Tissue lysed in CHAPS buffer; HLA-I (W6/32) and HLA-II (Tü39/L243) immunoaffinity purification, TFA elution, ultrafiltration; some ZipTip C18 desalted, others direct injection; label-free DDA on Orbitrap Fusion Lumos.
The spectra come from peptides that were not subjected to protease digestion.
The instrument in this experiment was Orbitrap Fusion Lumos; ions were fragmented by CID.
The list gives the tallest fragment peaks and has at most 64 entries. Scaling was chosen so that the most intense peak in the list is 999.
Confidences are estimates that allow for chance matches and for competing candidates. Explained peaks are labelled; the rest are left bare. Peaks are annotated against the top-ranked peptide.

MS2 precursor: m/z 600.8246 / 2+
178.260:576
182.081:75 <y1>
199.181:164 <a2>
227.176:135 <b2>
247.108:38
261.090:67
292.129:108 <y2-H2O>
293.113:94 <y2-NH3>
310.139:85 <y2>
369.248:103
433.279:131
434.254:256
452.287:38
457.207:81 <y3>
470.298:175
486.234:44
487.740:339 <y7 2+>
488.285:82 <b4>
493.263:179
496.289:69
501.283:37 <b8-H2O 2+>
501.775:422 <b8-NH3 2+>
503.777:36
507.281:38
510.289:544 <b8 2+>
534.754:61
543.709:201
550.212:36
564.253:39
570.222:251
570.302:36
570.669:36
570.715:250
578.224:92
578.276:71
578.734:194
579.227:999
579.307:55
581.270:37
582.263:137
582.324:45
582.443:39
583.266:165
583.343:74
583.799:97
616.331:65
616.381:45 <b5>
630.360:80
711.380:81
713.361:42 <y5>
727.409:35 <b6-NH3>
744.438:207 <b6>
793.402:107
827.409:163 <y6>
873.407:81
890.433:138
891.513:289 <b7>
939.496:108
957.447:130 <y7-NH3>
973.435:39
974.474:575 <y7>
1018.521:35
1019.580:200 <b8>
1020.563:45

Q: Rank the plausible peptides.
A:
1) LLFNKQFQY | 0.99

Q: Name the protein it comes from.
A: Prostaglandin G/H synthase 2 (PTGS2, P35354), residues 351 to 359.